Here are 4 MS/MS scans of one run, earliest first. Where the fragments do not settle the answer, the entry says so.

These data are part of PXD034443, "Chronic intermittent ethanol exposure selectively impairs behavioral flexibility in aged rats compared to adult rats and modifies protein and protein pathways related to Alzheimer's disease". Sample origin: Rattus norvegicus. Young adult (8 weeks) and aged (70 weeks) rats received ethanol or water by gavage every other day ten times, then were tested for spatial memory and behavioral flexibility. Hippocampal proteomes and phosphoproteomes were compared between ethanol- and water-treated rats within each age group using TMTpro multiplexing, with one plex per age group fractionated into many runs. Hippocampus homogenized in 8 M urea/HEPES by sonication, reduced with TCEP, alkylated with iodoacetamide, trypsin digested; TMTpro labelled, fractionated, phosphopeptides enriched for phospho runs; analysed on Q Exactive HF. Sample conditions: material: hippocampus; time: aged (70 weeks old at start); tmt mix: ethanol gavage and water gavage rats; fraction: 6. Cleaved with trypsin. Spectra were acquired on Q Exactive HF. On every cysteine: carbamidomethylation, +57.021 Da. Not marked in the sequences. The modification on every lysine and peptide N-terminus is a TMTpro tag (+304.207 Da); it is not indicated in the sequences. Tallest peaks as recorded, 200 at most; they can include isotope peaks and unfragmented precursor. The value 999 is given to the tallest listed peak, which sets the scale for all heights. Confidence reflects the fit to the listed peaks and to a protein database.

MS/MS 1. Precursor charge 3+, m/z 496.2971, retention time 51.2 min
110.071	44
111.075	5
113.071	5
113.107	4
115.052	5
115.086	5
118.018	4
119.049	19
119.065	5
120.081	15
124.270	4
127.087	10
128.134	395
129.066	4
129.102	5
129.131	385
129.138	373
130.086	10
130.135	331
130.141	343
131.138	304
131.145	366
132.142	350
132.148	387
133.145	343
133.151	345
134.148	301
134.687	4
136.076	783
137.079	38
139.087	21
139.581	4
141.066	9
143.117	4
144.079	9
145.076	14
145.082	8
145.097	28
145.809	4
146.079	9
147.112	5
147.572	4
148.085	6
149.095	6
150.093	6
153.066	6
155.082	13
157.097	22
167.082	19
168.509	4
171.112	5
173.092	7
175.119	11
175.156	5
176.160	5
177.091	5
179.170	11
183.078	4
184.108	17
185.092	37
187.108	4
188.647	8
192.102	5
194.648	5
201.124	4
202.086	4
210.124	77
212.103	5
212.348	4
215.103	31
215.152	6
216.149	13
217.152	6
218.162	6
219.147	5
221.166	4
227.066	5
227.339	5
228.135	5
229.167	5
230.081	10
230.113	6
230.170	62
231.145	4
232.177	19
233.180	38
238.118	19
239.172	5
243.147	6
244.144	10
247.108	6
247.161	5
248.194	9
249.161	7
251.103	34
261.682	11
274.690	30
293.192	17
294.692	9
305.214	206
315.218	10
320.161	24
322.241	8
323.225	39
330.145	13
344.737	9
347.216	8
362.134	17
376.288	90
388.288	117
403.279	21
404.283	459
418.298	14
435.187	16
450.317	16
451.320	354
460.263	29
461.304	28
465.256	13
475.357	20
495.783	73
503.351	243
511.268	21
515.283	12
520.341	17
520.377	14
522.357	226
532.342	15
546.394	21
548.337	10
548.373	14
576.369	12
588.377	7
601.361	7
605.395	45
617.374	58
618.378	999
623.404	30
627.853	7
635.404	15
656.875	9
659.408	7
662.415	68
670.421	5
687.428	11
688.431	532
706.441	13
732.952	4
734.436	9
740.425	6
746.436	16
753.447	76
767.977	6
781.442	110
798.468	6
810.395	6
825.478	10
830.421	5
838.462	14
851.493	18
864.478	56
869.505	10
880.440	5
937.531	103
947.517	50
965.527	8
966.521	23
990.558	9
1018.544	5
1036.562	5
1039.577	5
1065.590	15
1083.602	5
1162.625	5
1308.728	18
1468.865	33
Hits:
#1 VVDYT[Dehydrated]TAK - 80%
#2 VVDYTT[Dehydrated]AK - 10%
Same sequence; the site is what is uncertain.
Measured neutral mass: 1485.869 Da
Fragment annotation (first sequence):
mz,ion
451.32,y1
522.36,y2
261.68,y2 2+
623.40,y3
706.44,y4
869.51,y5
1083.60,y7
404.28,b1
503.35,b2
618.38,b3
781.44,b4
864.48,b5
965.53,b6
1036.56,b7
605.40,y3-H2O
688.43,y4-H2O
851.49,y5-H2O
966.52,y6-H2O
1065.59,y7-H2O
947.52,b6-H2O
1018.54,b7-H2O
376.29,a1
475.36,a2
753.45,a4
937.53,a6
145.10,int(TA-CO)
155.08,int(TA-H2O)
157.10,int(T[Dehydrated]T-CO)
167.08,int(T[Dehydrated]T-H2O)
173.09,int(TA)
185.09,int(T[Dehydrated]T)
187.11,int(VD-CO)
215.10,int(VD)
247.11,int(YT[Dehydrated])
362.13,int(DYT[Dehydrated])
136.08,Y immonium
305.21,intact tag
128.13,tag reporter
129.13,tag reporter
129.14,tag reporter
130.14,tag reporter
130.14,tag reporter
131.14,tag reporter
131.15,tag reporter
132.14,tag reporter
132.15,tag reporter
133.15,tag reporter
133.15,tag reporter
134.15,tag reporter
137.08,Y immonium isotope

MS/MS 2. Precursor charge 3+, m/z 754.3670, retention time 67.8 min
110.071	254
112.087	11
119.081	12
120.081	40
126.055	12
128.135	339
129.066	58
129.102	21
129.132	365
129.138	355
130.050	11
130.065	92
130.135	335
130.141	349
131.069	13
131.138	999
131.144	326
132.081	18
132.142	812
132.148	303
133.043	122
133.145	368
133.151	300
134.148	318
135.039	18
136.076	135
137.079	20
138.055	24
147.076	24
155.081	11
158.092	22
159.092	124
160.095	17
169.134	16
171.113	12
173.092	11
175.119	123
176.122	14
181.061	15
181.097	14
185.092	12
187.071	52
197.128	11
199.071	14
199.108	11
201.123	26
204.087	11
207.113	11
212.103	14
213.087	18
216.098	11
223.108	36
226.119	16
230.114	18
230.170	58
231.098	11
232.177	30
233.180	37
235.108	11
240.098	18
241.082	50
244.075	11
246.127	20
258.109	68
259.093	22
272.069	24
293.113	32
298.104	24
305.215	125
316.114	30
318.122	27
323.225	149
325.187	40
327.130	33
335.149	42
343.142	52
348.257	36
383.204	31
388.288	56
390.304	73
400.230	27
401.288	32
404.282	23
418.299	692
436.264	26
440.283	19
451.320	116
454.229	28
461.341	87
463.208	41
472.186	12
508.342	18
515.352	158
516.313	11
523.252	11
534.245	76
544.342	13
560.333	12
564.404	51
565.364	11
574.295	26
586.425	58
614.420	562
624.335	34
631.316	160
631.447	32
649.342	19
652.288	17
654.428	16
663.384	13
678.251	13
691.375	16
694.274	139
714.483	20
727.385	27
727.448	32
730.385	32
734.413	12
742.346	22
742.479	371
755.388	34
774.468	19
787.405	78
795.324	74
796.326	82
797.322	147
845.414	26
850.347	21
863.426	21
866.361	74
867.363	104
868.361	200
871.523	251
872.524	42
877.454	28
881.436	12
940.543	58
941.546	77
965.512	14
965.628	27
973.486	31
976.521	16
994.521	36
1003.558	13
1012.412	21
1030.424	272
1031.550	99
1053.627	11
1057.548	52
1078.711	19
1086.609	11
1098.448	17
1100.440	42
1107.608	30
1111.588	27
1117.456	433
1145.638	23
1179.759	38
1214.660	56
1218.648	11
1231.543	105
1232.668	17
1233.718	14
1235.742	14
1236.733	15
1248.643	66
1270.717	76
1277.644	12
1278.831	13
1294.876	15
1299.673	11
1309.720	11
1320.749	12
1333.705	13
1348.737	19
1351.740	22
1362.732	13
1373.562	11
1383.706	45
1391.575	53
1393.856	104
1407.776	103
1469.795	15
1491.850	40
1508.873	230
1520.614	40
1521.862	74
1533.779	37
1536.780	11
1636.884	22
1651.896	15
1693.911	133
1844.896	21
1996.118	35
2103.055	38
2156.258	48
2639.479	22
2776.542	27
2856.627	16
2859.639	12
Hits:
#1 LPVQECLSYATCAQCR with an M+1 precursor - 99%
Monoisotopic mass: 2259.0771 Da
Matched intensity: 58%
Protein's organism: Rattus norvegicus
Measured neutral mass: 2260.079 Da (M+1 peak)
Fragment annotation:
mz,ion
175.12,y1
335.15,y2
463.21,y3
534.25,y4
694.27,y5
795.32,y6
866.36,y7
418.30,b1
515.35,b2
614.42,b3
742.48,b4
871.52,b5
1031.55,b6
158.09,y1-NH3
318.12,y2-NH3
1098.45,y9-H2O
390.30,a1
586.43,a3
714.48,a4
1003.56,a6
325.19,int(PVQ)
454.23,int(PVQE)
112.09,R-NH3 immonium
133.04,C(cam) immonium
136.08,Y immonium
305.22,intact tag
128.14,tag reporter
129.13,tag reporter
129.14,tag reporter
130.14,tag reporter
130.14,tag reporter
131.14,tag reporter
131.14,tag reporter
132.14,tag reporter
132.15,tag reporter
133.15,tag reporter
133.15,tag reporter
134.15,tag reporter
137.08,Y immonium isotope
176.12,y1 isotope
796.33,y6 isotope
867.36,y7 isotope
872.52,b5 isotope

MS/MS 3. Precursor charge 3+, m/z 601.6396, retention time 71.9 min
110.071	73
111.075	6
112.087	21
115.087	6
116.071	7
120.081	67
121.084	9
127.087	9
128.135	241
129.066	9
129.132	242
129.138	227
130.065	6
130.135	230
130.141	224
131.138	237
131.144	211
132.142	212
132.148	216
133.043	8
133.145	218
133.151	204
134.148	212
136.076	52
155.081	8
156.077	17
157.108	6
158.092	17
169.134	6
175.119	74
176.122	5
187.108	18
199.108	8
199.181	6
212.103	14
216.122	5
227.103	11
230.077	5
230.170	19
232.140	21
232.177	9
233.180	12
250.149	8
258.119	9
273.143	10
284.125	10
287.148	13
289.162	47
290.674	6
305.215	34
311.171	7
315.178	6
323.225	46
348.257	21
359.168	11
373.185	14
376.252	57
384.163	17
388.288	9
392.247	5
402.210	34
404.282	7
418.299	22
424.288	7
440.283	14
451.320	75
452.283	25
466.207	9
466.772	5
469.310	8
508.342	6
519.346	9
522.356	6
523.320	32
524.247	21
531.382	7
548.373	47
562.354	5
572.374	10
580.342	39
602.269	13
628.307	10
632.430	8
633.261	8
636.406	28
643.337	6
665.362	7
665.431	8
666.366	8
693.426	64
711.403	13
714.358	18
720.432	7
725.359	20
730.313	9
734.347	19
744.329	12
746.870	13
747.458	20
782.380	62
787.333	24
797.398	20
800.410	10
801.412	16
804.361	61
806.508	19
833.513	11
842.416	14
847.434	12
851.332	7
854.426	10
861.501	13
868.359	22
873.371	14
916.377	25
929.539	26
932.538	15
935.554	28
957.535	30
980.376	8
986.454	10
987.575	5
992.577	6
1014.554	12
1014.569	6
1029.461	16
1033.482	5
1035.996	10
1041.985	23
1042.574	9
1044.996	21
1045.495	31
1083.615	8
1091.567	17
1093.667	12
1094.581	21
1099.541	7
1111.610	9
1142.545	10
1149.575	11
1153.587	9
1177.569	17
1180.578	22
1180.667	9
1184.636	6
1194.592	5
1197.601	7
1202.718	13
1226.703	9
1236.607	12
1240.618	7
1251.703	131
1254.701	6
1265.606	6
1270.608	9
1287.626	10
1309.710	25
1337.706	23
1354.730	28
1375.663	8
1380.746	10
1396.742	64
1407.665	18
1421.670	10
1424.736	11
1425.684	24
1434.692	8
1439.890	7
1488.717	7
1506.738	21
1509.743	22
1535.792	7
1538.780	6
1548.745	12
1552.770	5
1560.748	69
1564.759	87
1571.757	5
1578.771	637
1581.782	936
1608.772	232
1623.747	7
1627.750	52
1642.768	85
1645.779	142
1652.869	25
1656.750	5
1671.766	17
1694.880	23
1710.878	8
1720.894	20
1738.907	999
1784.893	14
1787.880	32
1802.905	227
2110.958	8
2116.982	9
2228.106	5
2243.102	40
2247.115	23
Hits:
#1 FQLLEGPPESM[Oxidation]GR and a sodium ion in place of a proton (+21.982 Da), position not fixed by the fragments - 40%
#2 another sequence or form - 60%
Measured neutral mass: 1801.897 Da
Fragment annotation:
mz,ion
175.12,y1
232.14,y2
466.21,y4
452.28,b1
580.34,b2
693.43,b3
806.51,b4
957.54,b5
1014.55,b6
1111.61,b7
1337.71,b9
1424.74,b10
157.11,y1-H2O
158.09,y1-NH3
315.18,y3-CH4SO
402.21,y4-CH4SO
628.31,y6-CH4SO
725.36,y7-CH4SO
782.38,y8-CH4SO
980.38,y9-NH3
1287.63,y12-CH4SO
1094.58,b7-NH3
424.29,a1
665.43,a3
929.54,a5
1083.62,a7
1309.71,a9
1396.74,a10
1802.91,precursor
112.09,R-NH3 immonium
120.08,F immonium
305.22,intact tag
128.14,tag reporter
129.13,tag reporter
129.14,tag reporter
130.14,tag reporter
130.14,tag reporter
131.14,tag reporter
131.14,tag reporter
132.14,tag reporter
132.15,tag reporter
133.15,tag reporter
133.15,tag reporter
134.15,tag reporter
121.08,F immonium isotope
176.12,y1 isotope

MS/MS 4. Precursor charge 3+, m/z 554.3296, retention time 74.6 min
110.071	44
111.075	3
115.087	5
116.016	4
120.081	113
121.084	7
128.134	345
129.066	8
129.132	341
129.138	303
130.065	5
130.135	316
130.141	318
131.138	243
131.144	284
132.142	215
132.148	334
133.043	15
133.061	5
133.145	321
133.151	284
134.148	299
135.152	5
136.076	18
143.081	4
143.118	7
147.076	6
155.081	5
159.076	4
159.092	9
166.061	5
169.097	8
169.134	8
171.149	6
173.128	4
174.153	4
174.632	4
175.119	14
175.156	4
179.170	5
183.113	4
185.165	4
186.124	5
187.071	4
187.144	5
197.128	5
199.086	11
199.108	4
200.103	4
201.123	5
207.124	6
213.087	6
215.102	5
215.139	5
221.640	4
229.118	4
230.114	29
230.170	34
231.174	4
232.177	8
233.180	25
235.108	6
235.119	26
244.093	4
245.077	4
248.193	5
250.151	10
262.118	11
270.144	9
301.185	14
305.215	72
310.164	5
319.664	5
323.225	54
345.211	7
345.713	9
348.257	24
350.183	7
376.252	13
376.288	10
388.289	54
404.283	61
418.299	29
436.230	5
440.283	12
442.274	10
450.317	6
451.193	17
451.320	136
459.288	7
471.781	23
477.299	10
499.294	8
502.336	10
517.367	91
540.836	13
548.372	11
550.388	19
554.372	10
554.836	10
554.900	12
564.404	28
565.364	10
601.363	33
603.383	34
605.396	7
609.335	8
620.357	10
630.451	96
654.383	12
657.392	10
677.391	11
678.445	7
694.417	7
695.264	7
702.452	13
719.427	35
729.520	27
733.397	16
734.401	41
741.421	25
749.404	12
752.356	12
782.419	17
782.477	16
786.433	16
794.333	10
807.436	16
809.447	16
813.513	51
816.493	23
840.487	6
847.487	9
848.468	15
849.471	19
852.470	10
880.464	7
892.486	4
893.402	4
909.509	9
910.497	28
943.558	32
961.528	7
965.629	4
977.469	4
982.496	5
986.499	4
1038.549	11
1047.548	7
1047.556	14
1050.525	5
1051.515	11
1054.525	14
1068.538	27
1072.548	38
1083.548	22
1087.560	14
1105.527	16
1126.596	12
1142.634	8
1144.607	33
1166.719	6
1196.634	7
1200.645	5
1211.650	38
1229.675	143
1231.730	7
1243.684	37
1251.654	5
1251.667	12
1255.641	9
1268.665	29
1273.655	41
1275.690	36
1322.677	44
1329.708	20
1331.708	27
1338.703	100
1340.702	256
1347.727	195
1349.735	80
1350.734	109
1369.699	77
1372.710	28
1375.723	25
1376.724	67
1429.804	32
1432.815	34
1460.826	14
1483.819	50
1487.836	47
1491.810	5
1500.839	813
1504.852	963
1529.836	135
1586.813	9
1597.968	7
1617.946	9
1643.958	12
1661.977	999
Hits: unidentified
Measured neutral mass: 1659.967 Da